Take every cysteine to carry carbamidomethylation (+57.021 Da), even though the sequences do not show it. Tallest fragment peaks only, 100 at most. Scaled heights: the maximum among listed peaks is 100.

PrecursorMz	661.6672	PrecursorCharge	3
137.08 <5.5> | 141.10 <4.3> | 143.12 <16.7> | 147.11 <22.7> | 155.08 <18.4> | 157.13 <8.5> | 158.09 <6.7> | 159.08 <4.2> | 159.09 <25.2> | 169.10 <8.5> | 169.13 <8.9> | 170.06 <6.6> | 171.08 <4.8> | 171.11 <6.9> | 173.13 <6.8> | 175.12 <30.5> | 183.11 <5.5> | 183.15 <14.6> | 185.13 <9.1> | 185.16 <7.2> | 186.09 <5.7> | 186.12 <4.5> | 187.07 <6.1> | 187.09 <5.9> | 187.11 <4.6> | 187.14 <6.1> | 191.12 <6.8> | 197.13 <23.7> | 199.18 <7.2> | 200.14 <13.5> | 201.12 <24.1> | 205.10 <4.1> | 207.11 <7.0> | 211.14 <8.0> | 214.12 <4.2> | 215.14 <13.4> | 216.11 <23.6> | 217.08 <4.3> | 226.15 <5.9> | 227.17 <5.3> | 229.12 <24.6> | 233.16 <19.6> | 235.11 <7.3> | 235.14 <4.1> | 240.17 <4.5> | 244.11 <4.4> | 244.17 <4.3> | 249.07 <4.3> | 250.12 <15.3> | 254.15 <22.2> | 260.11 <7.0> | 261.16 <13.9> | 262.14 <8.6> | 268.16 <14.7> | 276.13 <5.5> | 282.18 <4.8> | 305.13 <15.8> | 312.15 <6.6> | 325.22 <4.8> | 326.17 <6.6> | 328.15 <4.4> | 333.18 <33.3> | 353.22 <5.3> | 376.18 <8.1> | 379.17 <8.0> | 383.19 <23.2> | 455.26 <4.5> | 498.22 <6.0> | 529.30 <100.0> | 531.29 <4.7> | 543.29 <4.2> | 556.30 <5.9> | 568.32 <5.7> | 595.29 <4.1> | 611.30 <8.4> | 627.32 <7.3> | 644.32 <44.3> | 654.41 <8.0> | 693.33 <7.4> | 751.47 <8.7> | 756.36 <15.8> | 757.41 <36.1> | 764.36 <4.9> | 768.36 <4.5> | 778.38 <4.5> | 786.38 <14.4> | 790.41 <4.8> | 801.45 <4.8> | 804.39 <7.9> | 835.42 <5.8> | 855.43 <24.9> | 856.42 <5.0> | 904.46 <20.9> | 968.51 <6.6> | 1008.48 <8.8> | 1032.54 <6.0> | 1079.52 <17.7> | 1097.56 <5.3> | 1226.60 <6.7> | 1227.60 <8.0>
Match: KWDISSSFGAFLDPVADK 99%
Mods: none
Elemental formula: C92H135N21O28
Theoretical neutral mass: 1981.9785 Da
Error: +0.6 ppm
Explained intensity: 38%
Bonds covered: 12 of 17
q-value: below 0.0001
Protein: CDP-diacylglycerol--glycerol-3-phosphate 3-phosphatidyltransferase (PTTT1_LOCUS1565, A0A8J9WYI0)
Observed mass: 1981.980 Da
Order not fixed by the main ion series: K1-W2, D3-I4, P14-V15
Matched peaks:
* 147.11 = y1
* 262.14 = y2
* 333.18 = y3
* 529.30 = y5
* 644.32 = y6
* 757.41 = y7
* 904.46 = y8
* 1032.54 = y10
* 158.09 = b2(2+)
* 543.29 = b4
* 804.39 = b7
* 1008.48 = b9
* 1079.52 = b10
* 786.38 = b7-H2O
* 268.16 = PVA internal
* 276.13 = FGA internal
* 312.15 = DPV internal
* 326.17 = LDP internal
* 376.18 = FLD internal
* 383.19 = DPVA internal
* 159.09 = imm W

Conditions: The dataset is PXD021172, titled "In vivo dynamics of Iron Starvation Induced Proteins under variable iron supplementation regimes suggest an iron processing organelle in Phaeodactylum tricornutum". The origin of the sample is Phaeodactylum tricornutum. Sample conditions: material: cells. The digest was prepared with trypsin. The instrument was Q Exactive Plus.